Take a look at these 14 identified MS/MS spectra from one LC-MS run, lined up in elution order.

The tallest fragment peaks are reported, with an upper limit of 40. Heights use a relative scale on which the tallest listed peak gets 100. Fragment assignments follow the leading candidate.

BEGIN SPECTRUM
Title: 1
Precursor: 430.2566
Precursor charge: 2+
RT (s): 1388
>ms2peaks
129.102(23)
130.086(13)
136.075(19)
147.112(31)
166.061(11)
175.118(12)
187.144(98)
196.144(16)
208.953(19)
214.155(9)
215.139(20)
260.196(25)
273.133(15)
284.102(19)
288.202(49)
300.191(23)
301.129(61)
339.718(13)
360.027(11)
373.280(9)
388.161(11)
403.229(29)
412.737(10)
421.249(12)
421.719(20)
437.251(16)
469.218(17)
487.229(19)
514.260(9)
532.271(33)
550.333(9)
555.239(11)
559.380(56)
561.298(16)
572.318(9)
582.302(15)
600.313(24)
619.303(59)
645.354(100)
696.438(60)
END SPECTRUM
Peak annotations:
147.112,y1 +K
260.196,y2 +I
373.280,y3 +I
559.380,y5 +SV
696.438,y6 +H
301.129,b2 +YH
388.161,b3 +S
487.229,b4 +V
600.313,b5 +I
129.102,y1-H2O
130.086,y1-NH3
339.718,y6-H2O^2
469.218,b4-H2O
582.302,b5-H2O
273.133,a2
572.318,a5
421.249,precursor-H2O^2
300.191,SVI internal
437.251,HSVI internal
136.075,imm. Y
ID: YHSVIIK
Certainty: 0.99
Explained intensity: 46% | Stretches of unproven order: none

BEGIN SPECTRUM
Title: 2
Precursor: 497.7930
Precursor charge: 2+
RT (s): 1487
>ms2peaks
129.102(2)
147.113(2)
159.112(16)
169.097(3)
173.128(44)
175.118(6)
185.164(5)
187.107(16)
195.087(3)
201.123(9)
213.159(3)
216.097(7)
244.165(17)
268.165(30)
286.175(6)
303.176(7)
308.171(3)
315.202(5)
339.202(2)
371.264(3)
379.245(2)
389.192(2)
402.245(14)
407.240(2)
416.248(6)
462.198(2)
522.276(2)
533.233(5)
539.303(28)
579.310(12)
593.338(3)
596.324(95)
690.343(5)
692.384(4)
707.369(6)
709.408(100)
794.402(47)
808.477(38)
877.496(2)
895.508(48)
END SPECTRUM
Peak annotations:
175.118,y1 +R
303.176,y2 +Q
402.245,y3 +V
539.303,y4 +H
596.324,y5 +G
709.408,y6 +L
808.477,y7 +V
895.508,y8 +S
187.107,b2 +VS
286.175,b3 +V
593.338,b6 +LGH
522.276,y4-NH3
692.384,y6-NH3
877.496,y8-H2O
169.097,b2-H2O
268.165,b3-H2O
159.112,a2
185.164,VL-CO internal
195.087,GH internal
213.159,VL internal
308.171,LGH internal
407.240,VLGH internal
ID: VSVLGHVQR
Certainty: 0.99
Explained intensity: 71% | Stretches of unproven order: none

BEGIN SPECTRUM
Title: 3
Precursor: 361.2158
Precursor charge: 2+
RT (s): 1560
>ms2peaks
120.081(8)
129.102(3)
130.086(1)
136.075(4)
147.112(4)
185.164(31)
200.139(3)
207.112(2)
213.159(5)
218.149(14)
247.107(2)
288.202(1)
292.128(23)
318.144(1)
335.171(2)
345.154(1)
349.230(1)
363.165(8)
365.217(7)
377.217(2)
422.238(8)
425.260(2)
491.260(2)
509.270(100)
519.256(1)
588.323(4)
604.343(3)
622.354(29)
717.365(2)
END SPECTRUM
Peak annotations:
147.112,y1 +K
218.149,y2 +A
365.217,y3 +F
422.238,y4 +G
509.270,y5 +S
622.354,y6 +I
213.159,b2 +VI
129.102,y1-H2O
130.086,y1-NH3
200.139,y2-H2O
491.260,y5-H2O
604.343,y6-H2O
185.164,a2
292.128,SGF internal
363.165,SGFA internal
120.081,imm. F
ID: VISGFAK
Certainty: 0.99
Explained intensity: 90% | Stretches of unproven order: none

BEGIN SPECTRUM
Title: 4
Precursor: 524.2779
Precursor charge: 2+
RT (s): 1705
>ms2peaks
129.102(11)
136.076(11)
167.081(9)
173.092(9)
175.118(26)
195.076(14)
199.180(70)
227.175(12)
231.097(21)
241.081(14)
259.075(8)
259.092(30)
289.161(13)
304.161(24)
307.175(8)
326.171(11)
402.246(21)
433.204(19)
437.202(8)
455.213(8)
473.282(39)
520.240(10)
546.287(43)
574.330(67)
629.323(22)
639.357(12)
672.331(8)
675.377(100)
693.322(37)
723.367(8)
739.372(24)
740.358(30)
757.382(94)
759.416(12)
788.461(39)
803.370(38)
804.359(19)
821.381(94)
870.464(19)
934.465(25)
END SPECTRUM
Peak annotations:
175.118,y1 +R
304.161,y2 +E
433.204,y3 +E
546.287,y4 +L
693.322,y5 +M(ox)
821.381,y6 +Q
934.465,y7 +I
227.175,b2 +II
629.323,y5-CH4SO
757.382,y6-CH4SO
803.370,y6-H2O
804.359,y6-NH3
870.464,y7-CH4SO
199.180,a2
ID: IIQM(ox)LEER
Certainty: 0.99
Explained intensity: 50% | Stretches of unproven order: none

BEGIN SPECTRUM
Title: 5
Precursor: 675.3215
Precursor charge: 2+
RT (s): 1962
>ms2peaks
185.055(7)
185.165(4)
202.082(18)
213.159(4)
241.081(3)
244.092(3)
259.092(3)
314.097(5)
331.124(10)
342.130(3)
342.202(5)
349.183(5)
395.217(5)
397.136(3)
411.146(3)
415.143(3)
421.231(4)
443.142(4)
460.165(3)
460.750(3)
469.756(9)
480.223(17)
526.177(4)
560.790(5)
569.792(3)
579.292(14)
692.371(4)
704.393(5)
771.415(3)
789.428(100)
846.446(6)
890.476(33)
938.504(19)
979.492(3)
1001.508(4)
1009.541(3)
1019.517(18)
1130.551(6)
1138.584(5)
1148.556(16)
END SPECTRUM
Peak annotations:
349.183,y3 +SSR
480.223,y4 +M
579.292,y5 +V
692.371,y6 +I
789.428,y7 +P
395.217,y7^2
890.476,y8 +T
1019.517,y9 +E
1148.556,y10 +E
202.082,b2 +SN
331.124,b3 +E
460.165,b4 +E
771.415,y7-H2O
1001.508,y9-H2O
1130.551,y10-H2O
185.055,b2-NH3
314.097,b3-NH3
443.142,b4-NH3
241.081,EE-H2O internal
244.092,NE internal
259.092,EE internal
ID: SNEETPIVMSSR
Certainty: 0.99
Explained intensity: 75% | Stretches of unproven order: S1-N2, S10-R12
Likely also present: VLEAPHTTVIDR, charge 2, m/z 675.87; its peaks: b2 213.159, b3 342.202, y6 704.393, y8 938.504, y9 1009.541, y10 1138.584

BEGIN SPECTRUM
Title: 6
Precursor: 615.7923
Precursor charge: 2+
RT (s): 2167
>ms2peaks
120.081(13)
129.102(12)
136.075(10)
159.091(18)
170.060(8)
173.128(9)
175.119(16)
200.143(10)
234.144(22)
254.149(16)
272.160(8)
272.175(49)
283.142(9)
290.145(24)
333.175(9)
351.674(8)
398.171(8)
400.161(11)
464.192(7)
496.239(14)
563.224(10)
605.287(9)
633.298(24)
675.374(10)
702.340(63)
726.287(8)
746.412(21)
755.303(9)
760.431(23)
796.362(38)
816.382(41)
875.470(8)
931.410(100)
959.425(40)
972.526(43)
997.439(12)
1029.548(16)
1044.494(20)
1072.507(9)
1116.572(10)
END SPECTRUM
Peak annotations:
234.144,y2 +SK
496.239,y4 +FD
633.298,y5 +H
796.362,y6 +Y
959.425,y7 +Y
1072.507,y8 +L
272.160,b3 +ASL
997.439,b8
129.102,y1-H2O
254.149,b3-H2O
400.161,HFD internal
464.192,YYH internal
563.224,YHFD internal
120.081,imm. F
136.075,imm. Y
ID: ASLYYHFDSK
Certainty: 0.99
Explained intensity: 31% | Stretches of unproven order: A1-S2, F7-D8, S9-K10

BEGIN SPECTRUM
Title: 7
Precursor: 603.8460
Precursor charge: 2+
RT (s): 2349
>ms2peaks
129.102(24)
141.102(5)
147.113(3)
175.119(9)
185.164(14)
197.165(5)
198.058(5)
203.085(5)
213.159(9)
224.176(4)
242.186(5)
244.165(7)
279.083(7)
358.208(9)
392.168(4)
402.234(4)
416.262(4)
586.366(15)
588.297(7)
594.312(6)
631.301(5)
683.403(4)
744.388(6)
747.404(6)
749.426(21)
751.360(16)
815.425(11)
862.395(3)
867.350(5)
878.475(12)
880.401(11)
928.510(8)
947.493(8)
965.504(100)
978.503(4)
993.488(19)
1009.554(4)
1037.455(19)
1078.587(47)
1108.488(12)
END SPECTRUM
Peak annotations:
175.119,y1 +R
416.262,y3 +QL
586.366,y5 +GL
749.426,y6 +Y
878.475,y7 +E
965.504,y8 +S
1078.587,y9 +L
242.186,b2 +KL
947.493,y8-H2O
224.176,b2-H2O
ID: KLSEYGLQLR
Certainty: 0.99
Explained intensity: 48% | Stretches of unproven order: G6-L7, Q8-L9

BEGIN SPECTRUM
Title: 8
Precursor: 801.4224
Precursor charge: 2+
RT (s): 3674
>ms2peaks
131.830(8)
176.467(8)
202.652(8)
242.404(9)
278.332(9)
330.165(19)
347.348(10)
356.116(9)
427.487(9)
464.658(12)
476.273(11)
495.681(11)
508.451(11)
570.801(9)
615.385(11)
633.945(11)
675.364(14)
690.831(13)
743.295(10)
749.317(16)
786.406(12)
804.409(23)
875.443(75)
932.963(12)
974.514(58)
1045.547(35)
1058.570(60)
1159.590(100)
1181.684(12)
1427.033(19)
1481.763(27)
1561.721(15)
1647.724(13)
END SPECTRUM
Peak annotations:
476.273,y4
675.364,y6 +QA
804.409,y7 +E
875.443,y8 +A
974.514,y9 +V
1045.547,y10 +A
1159.590,y11 +N
330.165,b3 +TDL
ID: TDLINAVAEQADLTK
Certainty: 0.99
Explained intensity: 49% | Stretches of unproven order: T1-L3, Q10-A11, D12-K15

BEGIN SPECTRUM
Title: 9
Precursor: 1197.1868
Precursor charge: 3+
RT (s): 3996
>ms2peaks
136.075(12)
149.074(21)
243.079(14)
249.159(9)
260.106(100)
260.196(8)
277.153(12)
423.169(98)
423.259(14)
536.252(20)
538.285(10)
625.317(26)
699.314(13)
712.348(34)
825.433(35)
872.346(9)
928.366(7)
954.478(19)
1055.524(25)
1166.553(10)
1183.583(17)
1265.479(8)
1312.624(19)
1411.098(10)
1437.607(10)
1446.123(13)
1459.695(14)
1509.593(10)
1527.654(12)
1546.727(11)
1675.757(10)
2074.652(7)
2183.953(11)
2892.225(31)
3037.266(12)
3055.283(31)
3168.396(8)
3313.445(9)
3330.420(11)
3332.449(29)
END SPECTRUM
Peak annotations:
260.196,y2 +LK
423.259,y3 +Y
538.285,y4 +D
625.317,y5 +S
712.348,y6 +S
825.433,y7 +L
954.478,y8 +E
1055.524,y9 +T
1183.583,y10 +Q
1312.624,y11 +E
1459.695,y12 +F
1546.727,y13 +S
1675.757,y14 +E
1446.123,y25^2
1527.654,y26^2 +Y
3330.420,y28 +YL
260.106,b2 +MQ
423.169,b3 +Y
536.252,b4 +L
699.314,b5 +Y
1166.553,y10-NH3
1437.607,y25-NH3^2
3037.266,y26-NH3
243.079,b2-NH3
249.159,YL-CO internal
277.153,YL internal
136.075,imm. Y
ID: MQYLYADGDNHVFMDNESFEQTELSSDYLK
Certainty: 0.99
Explained intensity: 76% | Stretches of unproven order: M1-Q2, A6-N16, L29-K30

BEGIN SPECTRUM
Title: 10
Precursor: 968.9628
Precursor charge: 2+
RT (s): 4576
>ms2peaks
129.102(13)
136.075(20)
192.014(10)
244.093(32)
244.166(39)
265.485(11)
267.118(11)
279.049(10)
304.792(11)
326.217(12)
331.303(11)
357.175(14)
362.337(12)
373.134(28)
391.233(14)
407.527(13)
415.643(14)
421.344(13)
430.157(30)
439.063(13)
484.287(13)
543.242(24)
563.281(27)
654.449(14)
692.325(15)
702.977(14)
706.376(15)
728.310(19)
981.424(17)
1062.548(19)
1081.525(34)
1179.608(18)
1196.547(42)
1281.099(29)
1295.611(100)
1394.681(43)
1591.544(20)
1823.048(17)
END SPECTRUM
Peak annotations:
244.166,y2 +PK
391.233,y3 +F
563.281,y5 +GD
692.325,y6 +E
1081.525,y9 +FEI
1196.547,y10 +D
1295.611,y11 +V
1394.681,y12 +V
244.093,b2 +NE
373.134,b3 +E
430.157,b4 +G
543.242,b5 +L
129.102,y1-H2O
ID: NEEGLVVDFEIEGDFPK
Certainty: 0.99
Explained intensity: 54% | Stretches of unproven order: N1-E2, F9-I11, G13-D14, P16-K17

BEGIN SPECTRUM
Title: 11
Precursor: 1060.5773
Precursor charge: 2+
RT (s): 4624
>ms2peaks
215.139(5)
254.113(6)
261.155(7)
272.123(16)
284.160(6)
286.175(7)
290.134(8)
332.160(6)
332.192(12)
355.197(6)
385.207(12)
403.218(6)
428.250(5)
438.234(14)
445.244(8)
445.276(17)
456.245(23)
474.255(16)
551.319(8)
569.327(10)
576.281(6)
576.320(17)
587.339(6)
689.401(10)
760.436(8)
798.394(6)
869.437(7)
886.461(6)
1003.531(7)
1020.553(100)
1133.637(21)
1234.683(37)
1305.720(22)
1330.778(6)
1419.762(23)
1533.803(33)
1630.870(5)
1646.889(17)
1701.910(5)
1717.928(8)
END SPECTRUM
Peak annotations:
261.155,y2 +NK
332.192,y3 +A
445.276,y4 +L
576.320,y5 +M
689.401,y6 +L
760.436,y7 +A
1020.553,y9 +PY
1133.637,y10 +L
1234.683,y11 +T
1305.720,y12 +A
1419.762,y13 +N
1533.803,y14 +N
1646.889,y15 +L
1717.928,y16 +A
290.134,b3 +TST
403.218,b4 +L
474.255,b5 +A
587.339,b6 +L
886.461,b9 +NNA
428.250,y4-NH3
1003.531,y9-NH3
272.123,b3-H2O
385.207,b4-H2O
456.245,b5-H2O
569.327,b6-H2O
798.394,b8-NH3
869.437,b9-NH3
215.139,TL internal
286.175,TLA internal
332.160,PYA internal
445.244,LPYA internal
576.281,PYALM internal
ID: TSTLALNNATLPYALMLANK
Certainty: 0.99
Explained intensity: 90% | Stretches of unproven order: T1-T3, P12-Y13, N19-K20

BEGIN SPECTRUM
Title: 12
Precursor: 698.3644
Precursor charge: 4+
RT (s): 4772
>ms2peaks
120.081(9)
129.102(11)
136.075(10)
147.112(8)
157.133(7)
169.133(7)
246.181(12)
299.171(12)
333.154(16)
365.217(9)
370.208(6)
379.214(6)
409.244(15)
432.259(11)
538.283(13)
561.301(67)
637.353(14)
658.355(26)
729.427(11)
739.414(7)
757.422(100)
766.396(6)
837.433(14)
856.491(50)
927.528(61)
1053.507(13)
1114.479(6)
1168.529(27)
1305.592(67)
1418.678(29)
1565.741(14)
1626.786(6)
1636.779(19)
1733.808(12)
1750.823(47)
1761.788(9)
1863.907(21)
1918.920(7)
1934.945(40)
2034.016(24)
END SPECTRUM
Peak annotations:
147.112,y1 +K
246.181,y2 +V
409.244,y3 +Y
538.283,y4 +E
637.353,y5 +V
766.396,y6 +E
837.433,y7 +A
1053.507,y9 +TD
1168.529,y10 +D
1305.592,y11 +H
1418.678,y12 +I
1565.741,y13 +F
1636.779,y14 +A
1750.823,y15 +N
1863.907,y16 +I
1934.945,y17 +A
2034.016,y18 +V
432.259,b4
561.301,b5 +E
658.355,b6 +P
757.422,b7 +V
379.214,b7^2
856.491,b8 +V
927.528,b9 +A
129.102,y1-H2O
1733.808,y15-NH3
739.414,b7-H2O
370.208,b7-H2O^2
729.427,a7
299.171,AIN internal
333.154,NAF internal
120.081,imm. F
136.075,imm. Y
ID: KFGVEPVVAINAFIHDTDAEVEYVK
Certainty: 0.99
Explained intensity: 94% | Stretches of unproven order: K1-V4, T17-D18

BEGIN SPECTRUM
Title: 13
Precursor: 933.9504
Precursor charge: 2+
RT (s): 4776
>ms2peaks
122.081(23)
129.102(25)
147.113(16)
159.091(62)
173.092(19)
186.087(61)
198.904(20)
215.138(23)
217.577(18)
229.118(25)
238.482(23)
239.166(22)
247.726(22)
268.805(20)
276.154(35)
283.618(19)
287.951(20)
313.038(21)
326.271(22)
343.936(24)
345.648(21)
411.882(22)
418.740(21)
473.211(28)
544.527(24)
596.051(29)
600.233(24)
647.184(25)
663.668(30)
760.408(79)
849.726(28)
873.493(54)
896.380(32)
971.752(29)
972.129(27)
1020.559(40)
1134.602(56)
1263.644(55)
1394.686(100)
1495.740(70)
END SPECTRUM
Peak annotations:
147.113,y1 +K
276.154,y2 +E
760.408,y6
873.493,y7 +I
1020.559,y8 +F
1134.602,y9 +N
1263.644,y10 +E
1394.686,y11 +M
1495.740,y12 +T
186.087,b2 +GQ
473.211,b4 +WT
129.102,y1-H2O
159.091,imm. W
ID: GQWTMENFIEIEIEK
Certainty: 0.99
Explained intensity: 52% | Stretches of unproven order: G1-Q2, E10-I13

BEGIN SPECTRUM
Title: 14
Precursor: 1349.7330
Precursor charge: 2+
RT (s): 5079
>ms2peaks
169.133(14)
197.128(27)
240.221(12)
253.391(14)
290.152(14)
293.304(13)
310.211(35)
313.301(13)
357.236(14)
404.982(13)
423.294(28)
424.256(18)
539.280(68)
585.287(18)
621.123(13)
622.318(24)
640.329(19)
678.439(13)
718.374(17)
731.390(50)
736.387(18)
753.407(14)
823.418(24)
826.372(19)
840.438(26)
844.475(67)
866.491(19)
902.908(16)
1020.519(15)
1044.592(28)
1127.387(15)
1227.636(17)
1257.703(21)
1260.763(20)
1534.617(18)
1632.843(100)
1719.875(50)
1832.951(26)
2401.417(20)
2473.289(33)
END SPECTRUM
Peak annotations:
731.390,y6
844.475,y7 +I
1044.592,y9 +TV
1257.703,y11 +NV
1632.843,y14 +PYD
1719.875,y15 +S
1832.951,y16 +L
423.294,b4
866.491,b8
1227.636,y22-H2O^2
169.133,PV-CO internal
197.128,PV internal
310.211,IPV internal
424.256,PVLN internal
539.280,PVLND internal
640.329,PVLNDT internal
ID: LIPVLNDTLSPYDNVTVINEDILK
Certainty: 0.90
Explained intensity: 58% | Stretches of unproven order: L1-V4, L5-T8, P11-D13, N14-V15, T16-V17, N19-K24

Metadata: Sample: Staphylococcus aureus. The study asks how host-mediated stress (acidic pH, neutrophils, murine abscesses) and antibiotic treatment promote antibiotic-tolerant persisters in Staphylococcus aureus. Proteomics of insoluble protein fractions was used to link protein aggregation with dormancy and regrowth. Insoluble protein fraction digested with trypsin by microwave-assisted digestion (60°C, 30 min), dried, dissolved in 0.1% formic acid; nanoAcquity UPLC coupled to Q Exactive, HCD fragmentation. Recorded for this sample: extract: insoluble protein fraction, trypsin digest. The digestion used trypsin. Acquisition was done on Q Exactive.